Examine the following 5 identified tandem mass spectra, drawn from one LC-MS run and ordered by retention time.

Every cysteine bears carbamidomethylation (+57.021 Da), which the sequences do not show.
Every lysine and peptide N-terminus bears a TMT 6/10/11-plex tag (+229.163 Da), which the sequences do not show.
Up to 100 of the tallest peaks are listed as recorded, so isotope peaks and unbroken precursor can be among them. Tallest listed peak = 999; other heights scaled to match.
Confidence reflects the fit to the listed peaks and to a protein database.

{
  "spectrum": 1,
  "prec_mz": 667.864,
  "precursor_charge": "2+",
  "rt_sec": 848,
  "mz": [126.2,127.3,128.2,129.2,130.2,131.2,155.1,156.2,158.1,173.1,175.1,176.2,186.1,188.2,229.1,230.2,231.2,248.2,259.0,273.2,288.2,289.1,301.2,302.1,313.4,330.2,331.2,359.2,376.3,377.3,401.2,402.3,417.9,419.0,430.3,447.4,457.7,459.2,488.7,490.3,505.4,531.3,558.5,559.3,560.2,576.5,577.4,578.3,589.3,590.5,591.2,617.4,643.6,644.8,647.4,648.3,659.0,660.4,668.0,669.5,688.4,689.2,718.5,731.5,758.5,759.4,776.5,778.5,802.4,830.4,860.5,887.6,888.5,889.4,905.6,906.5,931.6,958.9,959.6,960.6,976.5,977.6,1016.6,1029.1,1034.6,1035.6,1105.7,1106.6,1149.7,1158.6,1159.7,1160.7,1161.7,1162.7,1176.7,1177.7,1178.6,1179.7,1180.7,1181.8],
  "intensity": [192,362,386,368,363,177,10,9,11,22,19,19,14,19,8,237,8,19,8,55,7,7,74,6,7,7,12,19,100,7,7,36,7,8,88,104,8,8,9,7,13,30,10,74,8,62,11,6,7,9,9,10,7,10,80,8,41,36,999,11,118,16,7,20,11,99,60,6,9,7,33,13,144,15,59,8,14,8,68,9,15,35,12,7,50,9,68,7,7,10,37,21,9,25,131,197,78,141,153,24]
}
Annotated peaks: 376.3 y1 +K, 447.4 y2 +A, 576.5 y3 +E, 647.4 y4 +A, 776.5 y5 +E, 905.6 y6 +E, 1034.6 y7 +E, 301.2 b1 +A, 430.3 b2 +E, 559.3 b3 +E, 688.4 b4 +E, 759.4 b5 +A, 888.5 b6 +E, 959.6 b7 +A, 558.5 y3-H2O, 758.5 y5-H2O, 887.6 y6-H2O, 1016.6 y7-H2O, 273.2 a1, 402.3 a2, 531.3 a3, 660.4 a4, 731.5 a5, 860.5 a6, 659.0 prec-H2O++, 377.3 y1 isotope, 560.2 b3 isotope, 577.4 y3 isotope, 648.3 y4 isotope, 689.2 b4 isotope, 889.4 b6 isotope, 906.5 y6 isotope, 960.6 b7 isotope, 1035.6 y7 isotope
Plausible peptides:
* AEEEAEAK (0.99)
Chemical formula: C51[13C]8H97N11[15N]2O21
Calculated mass: 1333.7131 Da
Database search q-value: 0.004

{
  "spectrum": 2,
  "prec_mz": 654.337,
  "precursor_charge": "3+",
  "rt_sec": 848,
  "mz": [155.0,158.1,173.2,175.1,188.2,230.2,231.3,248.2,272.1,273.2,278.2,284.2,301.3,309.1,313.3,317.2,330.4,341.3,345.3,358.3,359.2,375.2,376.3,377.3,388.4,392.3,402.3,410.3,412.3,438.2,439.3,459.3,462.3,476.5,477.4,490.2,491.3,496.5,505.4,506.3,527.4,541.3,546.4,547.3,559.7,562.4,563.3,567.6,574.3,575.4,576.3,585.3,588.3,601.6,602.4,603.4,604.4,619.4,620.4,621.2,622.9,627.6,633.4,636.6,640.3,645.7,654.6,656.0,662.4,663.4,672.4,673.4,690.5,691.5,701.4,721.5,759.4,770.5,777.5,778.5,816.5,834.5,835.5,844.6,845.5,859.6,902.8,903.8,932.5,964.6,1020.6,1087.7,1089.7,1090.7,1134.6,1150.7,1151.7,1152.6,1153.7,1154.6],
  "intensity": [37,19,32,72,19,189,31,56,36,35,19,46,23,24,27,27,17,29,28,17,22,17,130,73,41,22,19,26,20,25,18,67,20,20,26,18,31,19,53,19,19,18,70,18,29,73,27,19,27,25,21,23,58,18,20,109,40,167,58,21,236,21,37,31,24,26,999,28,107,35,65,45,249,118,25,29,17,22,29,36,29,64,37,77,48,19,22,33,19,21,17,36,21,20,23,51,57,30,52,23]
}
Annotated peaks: 376.3 y1 +K, 505.4 y2 +E, 562.4 y3 +G, 619.4 y4 +G, 777.5 y6 +SA, 834.5 y7 +G, 1020.6 y9 +GE, 317.2 b1 +S, 388.4 b2 +A, 459.3 b3 +A, 230.2 b3++, 546.4 b4 +S, 603.4 b5 +G, 844.6 b8 +SPG, 358.3 y1-H2O, 602.4 y4-NH3, 662.4 a6, 690.5 y5 or b6, 506.3 y2 isotope, 547.3 b4 isotope, 563.3 y3 isotope, 604.4 b5 isotope, 620.4 y4 isotope, 835.5 y7 isotope, 845.5 b8 isotope
Plausible peptides:
* SAASGSPGPGEGSAGGEK (0.98)
Chemical formula: C75[13C]8H135N21[15N]2O31
Calculated mass: 1959.9903 Da
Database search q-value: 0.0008

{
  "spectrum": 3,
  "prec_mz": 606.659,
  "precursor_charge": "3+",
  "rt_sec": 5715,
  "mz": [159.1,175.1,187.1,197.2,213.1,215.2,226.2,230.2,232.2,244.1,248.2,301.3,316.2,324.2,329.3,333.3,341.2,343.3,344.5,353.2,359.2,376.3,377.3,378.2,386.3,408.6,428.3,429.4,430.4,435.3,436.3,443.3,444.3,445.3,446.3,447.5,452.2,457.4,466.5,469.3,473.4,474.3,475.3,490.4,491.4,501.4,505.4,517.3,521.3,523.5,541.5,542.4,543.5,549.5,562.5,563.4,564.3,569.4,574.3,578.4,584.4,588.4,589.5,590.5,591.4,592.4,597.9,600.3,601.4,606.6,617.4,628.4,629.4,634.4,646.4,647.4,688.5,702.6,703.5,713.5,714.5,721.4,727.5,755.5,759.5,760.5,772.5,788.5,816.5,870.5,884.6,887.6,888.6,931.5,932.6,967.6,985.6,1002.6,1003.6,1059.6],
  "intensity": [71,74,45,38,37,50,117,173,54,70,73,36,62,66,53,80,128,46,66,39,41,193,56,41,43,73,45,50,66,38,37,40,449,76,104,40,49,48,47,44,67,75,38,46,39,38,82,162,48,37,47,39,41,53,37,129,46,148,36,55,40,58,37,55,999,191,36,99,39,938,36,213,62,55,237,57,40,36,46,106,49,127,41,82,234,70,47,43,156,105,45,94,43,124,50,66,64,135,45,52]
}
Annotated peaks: 175.1 y1 +R, 232.2 y2 +G, 333.3 y3 +T, 446.3 y4 +L, 517.3 y5 +A, 646.4 y6 +T[Formyl], 759.5 y7 +L, 887.6 y8 +Q, 1002.6 y9 +D, 329.3 b1 +V, 591.4 b3 +DF, 688.5 b4 +P, 816.5 b5 +Q, 931.5 b6 +D, 1059.6 b7 +Q, 428.3 y4-H2O, 628.4 y6-H2O, 870.5 y8-NH3, 301.3 a1, 563.4 a3, 444.3 b2 or y8++, 447.5 y4 isotope, 592.4 b3 isotope, 647.4 y6 isotope, 760.5 y7 isotope, 888.6 y8 isotope, 932.6 b6 isotope, 1003.6 y9 isotope
Plausible peptides:
* VDFPQDQLT[Formyl]ALTGR (0.90)
Chemical formula: C77[13C]4H129N20[15N]O26
Calculated mass: 1816.9522 Da
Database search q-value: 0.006

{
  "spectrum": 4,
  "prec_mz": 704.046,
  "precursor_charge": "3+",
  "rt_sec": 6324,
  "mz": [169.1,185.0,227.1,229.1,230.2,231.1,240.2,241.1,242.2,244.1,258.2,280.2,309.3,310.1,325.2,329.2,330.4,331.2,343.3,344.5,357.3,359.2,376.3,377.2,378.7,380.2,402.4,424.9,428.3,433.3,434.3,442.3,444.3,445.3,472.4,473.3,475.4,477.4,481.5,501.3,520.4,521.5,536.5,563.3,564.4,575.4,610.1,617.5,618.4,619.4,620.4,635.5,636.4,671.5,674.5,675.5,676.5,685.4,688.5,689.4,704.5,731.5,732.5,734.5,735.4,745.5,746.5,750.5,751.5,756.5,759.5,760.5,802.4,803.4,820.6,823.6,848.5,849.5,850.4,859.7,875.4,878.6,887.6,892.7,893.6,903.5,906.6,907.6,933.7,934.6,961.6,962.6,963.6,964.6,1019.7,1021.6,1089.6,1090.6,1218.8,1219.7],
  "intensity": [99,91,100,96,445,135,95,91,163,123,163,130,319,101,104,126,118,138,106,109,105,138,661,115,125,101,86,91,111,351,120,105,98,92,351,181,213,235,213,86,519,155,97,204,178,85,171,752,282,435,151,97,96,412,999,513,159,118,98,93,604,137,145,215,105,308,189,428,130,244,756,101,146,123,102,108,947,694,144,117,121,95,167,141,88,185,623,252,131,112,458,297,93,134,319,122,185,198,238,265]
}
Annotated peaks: 376.3 y1 +K, 433.3 y2 +G, 520.4 y3 +S, 617.5 y4 +P, 309.3 y4++, 674.5 y5 +G, 745.5 y6 +A, 892.7 y7 +F, 1021.6 y8 +E, 575.4 y9++ +Q, 359.2 b1 +E, 472.4 b2 +L, 619.4 b3 +F, 734.5 b4 +S[Formyl], 848.5 b5 +N, 961.6 b6 +L, 1089.6 b7 +Q, 1218.8 b8 +E, 610.1 b8++, 377.2 y1 isotope, 434.3 y2 isotope, 521.5 y3 isotope, 618.4 y4 isotope, 620.4 b3 isotope, 675.5 y5 isotope, 735.4 b4 isotope, 893.6 y7 isotope, 962.6 b6 isotope
Plausible peptides:
* ELFS[Formyl]NLQEFAGPSGK (0.85)
Chemical formula: C90[13C]8H150N20[15N]2O29
Calculated mass: 2109.1148 Da
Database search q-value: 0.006

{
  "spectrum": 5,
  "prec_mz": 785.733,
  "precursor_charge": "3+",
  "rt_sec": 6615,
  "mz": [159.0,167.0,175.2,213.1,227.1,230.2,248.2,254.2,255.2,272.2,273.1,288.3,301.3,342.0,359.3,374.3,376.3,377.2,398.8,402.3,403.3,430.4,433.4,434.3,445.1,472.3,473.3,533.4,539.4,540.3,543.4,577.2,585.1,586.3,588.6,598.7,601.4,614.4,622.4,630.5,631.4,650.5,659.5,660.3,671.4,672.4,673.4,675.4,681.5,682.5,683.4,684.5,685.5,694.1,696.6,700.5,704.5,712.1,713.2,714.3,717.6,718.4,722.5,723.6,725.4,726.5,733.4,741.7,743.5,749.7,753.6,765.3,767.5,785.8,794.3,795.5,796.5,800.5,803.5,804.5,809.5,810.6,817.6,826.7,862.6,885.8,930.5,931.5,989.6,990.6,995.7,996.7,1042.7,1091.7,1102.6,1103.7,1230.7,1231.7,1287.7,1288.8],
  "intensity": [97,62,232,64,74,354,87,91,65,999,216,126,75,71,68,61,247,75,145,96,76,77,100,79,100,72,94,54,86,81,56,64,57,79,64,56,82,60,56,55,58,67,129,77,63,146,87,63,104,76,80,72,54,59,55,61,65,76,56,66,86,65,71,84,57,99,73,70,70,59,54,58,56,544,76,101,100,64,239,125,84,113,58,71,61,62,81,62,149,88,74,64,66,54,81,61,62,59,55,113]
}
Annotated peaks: 175.2 y1 +R, 272.2 y2 +P, 930.5 y8, 683.4 y12++, 301.3 b1 +A, 430.4 b2 +E, 543.4 b3 +L, 672.4 b4 +E, 803.5 b5 +M, 989.6 b6 +W, 1102.6 b7 +L, 1230.7 b8 +Q, 1287.7 b9 +G, 254.2 y2-H2O, 539.4 y5-H2O, 402.3 a2, 159.0 immonium W, 804.5 b5 isotope, 931.5 y8 isotope, 990.6 b6 isotope, 1103.7 b7 isotope, 1231.7 b8 isotope
Plausible peptides:
* AELEMWLQGHPEFAVDPR via the M+1 peak (0.99)
Chemical formula: C104[13C]4H161N26[15N]O30S
Calculated mass: 2353.1728 Da
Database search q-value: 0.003

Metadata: Sample organism: Homo sapiens. The digesting enzyme was trypsin. Fragment spectra were generated by HCD and measured on Orbitrap Fusion. Fragment m/z values are accurate only to about 0.5.